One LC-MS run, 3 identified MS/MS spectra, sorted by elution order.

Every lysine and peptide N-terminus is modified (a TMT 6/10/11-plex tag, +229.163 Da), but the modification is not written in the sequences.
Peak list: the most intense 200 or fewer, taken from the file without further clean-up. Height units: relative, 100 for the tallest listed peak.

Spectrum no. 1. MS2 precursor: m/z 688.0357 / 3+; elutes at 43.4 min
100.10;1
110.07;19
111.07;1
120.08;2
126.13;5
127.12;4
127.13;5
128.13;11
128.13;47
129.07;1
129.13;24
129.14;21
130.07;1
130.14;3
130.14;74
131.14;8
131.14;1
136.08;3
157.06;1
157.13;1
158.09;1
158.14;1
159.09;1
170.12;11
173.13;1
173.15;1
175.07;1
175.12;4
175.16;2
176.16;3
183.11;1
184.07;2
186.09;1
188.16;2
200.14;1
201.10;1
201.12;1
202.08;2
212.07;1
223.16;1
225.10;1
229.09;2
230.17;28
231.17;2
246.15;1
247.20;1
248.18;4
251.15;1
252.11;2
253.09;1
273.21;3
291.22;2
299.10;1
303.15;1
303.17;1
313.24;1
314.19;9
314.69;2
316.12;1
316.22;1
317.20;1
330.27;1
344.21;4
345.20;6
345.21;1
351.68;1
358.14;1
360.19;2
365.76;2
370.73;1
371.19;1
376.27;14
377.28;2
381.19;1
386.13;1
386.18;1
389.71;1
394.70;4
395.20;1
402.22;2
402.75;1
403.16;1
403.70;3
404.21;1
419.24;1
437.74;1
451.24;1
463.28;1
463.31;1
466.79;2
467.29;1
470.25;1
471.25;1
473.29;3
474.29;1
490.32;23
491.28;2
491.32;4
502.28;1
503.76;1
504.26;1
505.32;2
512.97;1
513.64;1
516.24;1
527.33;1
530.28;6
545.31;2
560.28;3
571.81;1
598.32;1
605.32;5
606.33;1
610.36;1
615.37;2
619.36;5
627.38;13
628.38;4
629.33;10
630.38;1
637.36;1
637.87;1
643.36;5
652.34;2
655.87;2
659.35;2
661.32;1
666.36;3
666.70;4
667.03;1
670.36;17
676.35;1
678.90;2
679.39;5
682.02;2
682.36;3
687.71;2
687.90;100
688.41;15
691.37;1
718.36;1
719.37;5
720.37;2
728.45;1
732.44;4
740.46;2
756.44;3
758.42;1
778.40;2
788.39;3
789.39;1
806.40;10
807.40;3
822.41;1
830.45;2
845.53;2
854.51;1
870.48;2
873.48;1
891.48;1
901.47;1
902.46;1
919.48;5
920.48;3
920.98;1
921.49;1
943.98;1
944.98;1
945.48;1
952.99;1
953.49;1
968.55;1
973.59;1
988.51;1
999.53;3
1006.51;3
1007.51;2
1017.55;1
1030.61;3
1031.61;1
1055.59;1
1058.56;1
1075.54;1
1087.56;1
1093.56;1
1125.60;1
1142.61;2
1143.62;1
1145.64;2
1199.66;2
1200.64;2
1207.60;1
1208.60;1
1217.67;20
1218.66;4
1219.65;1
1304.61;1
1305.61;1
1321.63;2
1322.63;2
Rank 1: NFNNSISSNNLHNK with an M+1 precursor (confidence 99%)
Mods: only the fixed ones; Bond coverage: 13 of 13; Protein: Asparagine-rich protein (O00895); Protein's organism: Plasmodium falciparum; Measured neutral mass: 2061.085 Da (M+1 peak); Residues the ladder does not order: none
What each peak is:
imm. H	110.07
imm. H isotope	111.07
imm. F	120.08
tag reporter	126.13
tag reporter	127.12
tag reporter	127.13
tag reporter	128.13
tag reporter	128.13
tag reporter	129.13
tag reporter	129.14
tag reporter	130.14
tag reporter	130.14
tag reporter	131.14
tag reporter	131.14
whole tag	230.17
whole tag isotope	231.17
y3^2	314.19
y3^2 isotope	314.69
int. NNS	316.12
a1	316.22
b1	344.21
b1 isotope	345.21
y4^2	370.73
y1	376.27
y1 isotope	377.28
int. SSNN	403.16
y5-NH3^2	419.24
a2	463.28
y2-NH3	473.29
y2-NH3 isotope	474.29
y2	490.32
b2	491.28
y2 isotope	491.32
y8^2	571.81
b3	605.32
b3 isotope	606.33
y3-NH3	610.36
y3	627.38
y3 isotope	628.38
precursor-NH3^3	682.02
precursor-NH3^3 isotope	682.36
a4	691.37
b4	719.37
b4 isotope	720.37
y4	740.46
a5	778.40
b5-H2O	788.39
b5-H2O isotope	789.39
b5	806.40
b5 isotope	807.40
y5	854.51
a6	891.48
b6-H2O	901.47
b6-NH3	902.46
b6	919.48
b6 isotope	920.48
b6 2nd isotope	921.49
y6	968.55
b7	1006.51
b7 isotope	1007.51
y7	1055.59
b8-H2O	1075.54
y8	1142.61
b9	1207.60
b9 isotope	1208.60
b10-NH3	1304.61
b10-NH3 isotope	1305.61
b10	1321.63
b10 isotope	1322.63

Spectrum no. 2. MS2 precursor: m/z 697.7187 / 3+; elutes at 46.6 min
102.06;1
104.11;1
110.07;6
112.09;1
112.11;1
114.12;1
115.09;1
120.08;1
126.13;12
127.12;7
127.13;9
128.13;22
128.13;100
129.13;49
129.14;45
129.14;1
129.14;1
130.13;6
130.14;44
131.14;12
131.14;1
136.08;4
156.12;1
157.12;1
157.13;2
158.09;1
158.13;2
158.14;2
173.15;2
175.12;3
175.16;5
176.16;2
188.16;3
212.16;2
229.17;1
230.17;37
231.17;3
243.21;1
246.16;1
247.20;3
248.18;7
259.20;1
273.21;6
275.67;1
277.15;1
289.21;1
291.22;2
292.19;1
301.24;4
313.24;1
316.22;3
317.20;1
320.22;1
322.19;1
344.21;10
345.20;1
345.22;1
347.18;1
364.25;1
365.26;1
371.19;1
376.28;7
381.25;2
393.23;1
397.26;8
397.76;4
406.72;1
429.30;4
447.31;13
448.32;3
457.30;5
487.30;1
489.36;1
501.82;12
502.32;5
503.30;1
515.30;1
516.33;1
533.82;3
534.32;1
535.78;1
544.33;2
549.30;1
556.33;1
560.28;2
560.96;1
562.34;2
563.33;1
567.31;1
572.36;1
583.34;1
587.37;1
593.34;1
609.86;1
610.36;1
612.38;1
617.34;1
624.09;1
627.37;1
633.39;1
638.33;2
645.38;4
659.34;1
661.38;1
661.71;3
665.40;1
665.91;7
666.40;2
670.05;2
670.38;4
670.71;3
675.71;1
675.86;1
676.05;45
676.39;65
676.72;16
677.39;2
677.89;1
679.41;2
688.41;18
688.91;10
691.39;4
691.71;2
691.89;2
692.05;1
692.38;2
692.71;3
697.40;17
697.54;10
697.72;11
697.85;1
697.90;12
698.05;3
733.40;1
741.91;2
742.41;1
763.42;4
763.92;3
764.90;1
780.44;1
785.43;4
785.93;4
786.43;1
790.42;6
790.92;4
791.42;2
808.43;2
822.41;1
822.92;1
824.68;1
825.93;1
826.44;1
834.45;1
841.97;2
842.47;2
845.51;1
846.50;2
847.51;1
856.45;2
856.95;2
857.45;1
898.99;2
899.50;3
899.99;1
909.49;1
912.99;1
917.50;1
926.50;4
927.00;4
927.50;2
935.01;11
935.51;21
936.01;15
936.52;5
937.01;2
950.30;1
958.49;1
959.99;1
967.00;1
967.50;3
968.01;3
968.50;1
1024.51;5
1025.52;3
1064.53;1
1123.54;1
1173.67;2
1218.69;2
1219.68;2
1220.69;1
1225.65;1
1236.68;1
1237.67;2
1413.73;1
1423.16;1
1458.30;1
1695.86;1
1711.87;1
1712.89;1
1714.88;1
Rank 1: NISTYTDKM[+15.9949]DAK with an M+1 precursor (confidence 99%)
Mods: oxidation on M9; Bond coverage: 11 of 11; Protein: Uncharacterized protein (PF3D7_0407700, Q9U0K9); Protein's organism: Plasmodium falciparum; Measured neutral mass: 2090.134 Da (M+1 peak); Residues the ladder does not order: none
What each peak is:
tag reporter	126.13
tag reporter	127.12
tag reporter	127.13
tag reporter	128.13
tag reporter	128.13
tag reporter	129.13
tag reporter	129.14
tag reporter	129.14
tag reporter	129.14
tag reporter	130.13
tag reporter	130.14
tag reporter	131.14
tag reporter	131.14
imm. Y	136.08
whole tag	230.17
whole tag isotope	231.17
a1	316.22
b1	344.21
b1 isotope	345.22
y1	376.28
a2	429.30
y2	447.31
y2 isotope	448.32
b2	457.30
y5-CH4SO^2	501.82
y5-CH4SO^2 isotope	502.32
a3	516.33
y5^2	533.82
y5^2 isotope	534.32
b3	544.33
y3	562.34
b4-H2O	627.37
b4	645.38
precursor-CH4SO^3	676.05
precursor-CH4SO^3 isotope	676.39
precursor-CH4SO^3 2nd isotope	676.72
b8^2	691.39
precursor-NH3^3	691.71
b8^2 isotope	691.89
precursor-NH3^3 isotope	692.05
b9^2	764.90
a5	780.44
b5-H2O	790.42
b5-H2O isotope	791.42
b5	808.43
b6	909.49
b7	1024.51
b7 isotope	1025.52
b11	1714.88

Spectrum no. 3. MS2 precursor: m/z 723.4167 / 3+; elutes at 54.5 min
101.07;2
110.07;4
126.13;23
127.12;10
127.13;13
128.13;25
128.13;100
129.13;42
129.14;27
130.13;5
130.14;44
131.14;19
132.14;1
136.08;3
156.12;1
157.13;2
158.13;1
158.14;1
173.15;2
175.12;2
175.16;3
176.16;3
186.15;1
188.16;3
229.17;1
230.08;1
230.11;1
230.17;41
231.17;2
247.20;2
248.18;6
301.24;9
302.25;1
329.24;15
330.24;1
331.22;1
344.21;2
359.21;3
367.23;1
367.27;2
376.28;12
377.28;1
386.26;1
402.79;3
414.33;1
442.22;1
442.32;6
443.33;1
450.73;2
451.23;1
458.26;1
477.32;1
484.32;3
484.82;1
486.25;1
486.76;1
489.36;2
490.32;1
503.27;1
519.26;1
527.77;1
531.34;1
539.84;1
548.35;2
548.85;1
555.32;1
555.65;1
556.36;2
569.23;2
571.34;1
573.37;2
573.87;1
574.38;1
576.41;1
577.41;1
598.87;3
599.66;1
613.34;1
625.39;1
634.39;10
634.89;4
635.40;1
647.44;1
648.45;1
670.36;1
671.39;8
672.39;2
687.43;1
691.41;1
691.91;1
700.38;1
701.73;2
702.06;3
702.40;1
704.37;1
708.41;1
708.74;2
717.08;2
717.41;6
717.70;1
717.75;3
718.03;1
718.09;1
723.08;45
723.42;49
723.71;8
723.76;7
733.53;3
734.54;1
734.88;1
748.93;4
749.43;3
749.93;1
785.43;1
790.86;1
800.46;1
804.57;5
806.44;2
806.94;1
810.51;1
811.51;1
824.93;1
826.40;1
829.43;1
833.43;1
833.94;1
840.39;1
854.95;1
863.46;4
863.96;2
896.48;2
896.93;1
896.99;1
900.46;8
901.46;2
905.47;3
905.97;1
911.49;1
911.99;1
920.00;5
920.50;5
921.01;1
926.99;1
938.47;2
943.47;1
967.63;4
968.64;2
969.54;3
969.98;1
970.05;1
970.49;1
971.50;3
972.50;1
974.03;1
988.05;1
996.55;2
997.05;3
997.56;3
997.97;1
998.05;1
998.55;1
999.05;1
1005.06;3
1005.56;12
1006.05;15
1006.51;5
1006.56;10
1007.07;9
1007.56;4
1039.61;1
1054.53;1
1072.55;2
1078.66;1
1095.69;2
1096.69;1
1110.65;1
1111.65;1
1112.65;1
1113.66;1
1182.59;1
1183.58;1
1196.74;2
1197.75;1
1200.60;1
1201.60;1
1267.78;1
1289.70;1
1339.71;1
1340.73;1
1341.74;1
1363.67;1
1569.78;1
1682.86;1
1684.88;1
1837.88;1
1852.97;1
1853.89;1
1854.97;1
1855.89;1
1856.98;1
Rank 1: VINDNDATQYAKK with an M+1 precursor (confidence 99%)
Mods: only the fixed ones; Bond coverage: 12 of 12; Measured neutral mass: 2167.228 Da (M+1 peak); Residues the ladder does not order: none
What each peak is:
imm. Q	101.07
tag reporter	126.13
tag reporter	127.12
tag reporter	127.13
tag reporter	128.13
tag reporter	128.13
tag reporter	129.13
tag reporter	129.14
tag reporter	130.13
tag reporter	130.14
tag reporter	131.14
tag reporter isotope	132.14
imm. Y	136.08
int. ND	230.08
int. TQ	230.11
whole tag	230.17
whole tag isotope	231.17
a1	301.24
a1 isotope	302.25
b1	329.24
b1 isotope	330.24
y2^2	367.27
y1	376.28
y1 isotope	377.28
y3^2	402.79
a2	414.33
b2	442.32
b2 isotope	443.33
y4^2	484.32
y4^2 isotope	484.82
y5-NH3^2	539.84
y5^2	548.35
y5^2 isotope	548.85
b3	556.36
y6^2	598.87
y7-H2O^2	625.39
y7^2	634.39
y7^2 isotope	634.89
y7^2 2nd isotope	635.40
b4	671.39
b4 isotope	672.39
y8^2	691.91
precursor-H2O^3	717.08
precursor-NH3^3	717.41
precursor-NH3^3 isotope	717.75
precursor-NH3^3 2nd isotope	718.09
precursor^3	723.08
precursor^3 isotope	723.42
precursor^3 2nd isotope	723.76
y2	733.53
y2 isotope	734.54
y9^2	748.93
y9^2 isotope	749.43
y9^2 2nd isotope	749.93
b5	785.43
y3	804.57
y10^2	806.44
y10^2 isotope	806.94
y11-NH3^2	854.95
y11^2	863.46
y11^2 isotope	863.96
b12^2	896.48
b6	900.46
b6 isotope	901.46
y12-NH3^2	911.49
y12-NH3^2 isotope	911.99
y12^2	920.00
y12^2 isotope	920.50
y12^2 2nd isotope	921.01
y4	967.63
y4 isotope	968.64
b7	971.50
b7 isotope	972.50
b8-H2O	1054.53
b8	1072.55
y5-NH3	1078.66
y5	1095.69
y5 isotope	1096.69
b9-H2O	1182.59
b9-NH3	1183.58
y6	1196.74
y6 isotope	1197.75
b9	1200.60
b9 isotope	1201.60
y7	1267.78
b10	1363.67

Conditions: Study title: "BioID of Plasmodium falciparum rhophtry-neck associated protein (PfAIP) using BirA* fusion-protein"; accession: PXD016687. The sample was taken from Plasmodium falciparum. Schizont-stage infected erythrocytes purified, lysed; streptavidin pull-down of biotinylated proteins, on-bead trypsin digestion, TMT6plex labelling and pooling; nanoLC C18 (HSS T3), Q Exactive Plus, positive DDA. The sample: material: schizont-infected erythrocytes; genotype: PfAIP-2xFKBP-GFP with mCherry-FRB-BirA* ligase; extract: streptavidin enrichment of biotinylated proteins; method: TMT labelling, nanoLC-MS/MS Q Exactive Plus, positive DDA; mixed samples: rapalog-treated and untreated. The digesting enzyme was trypsin.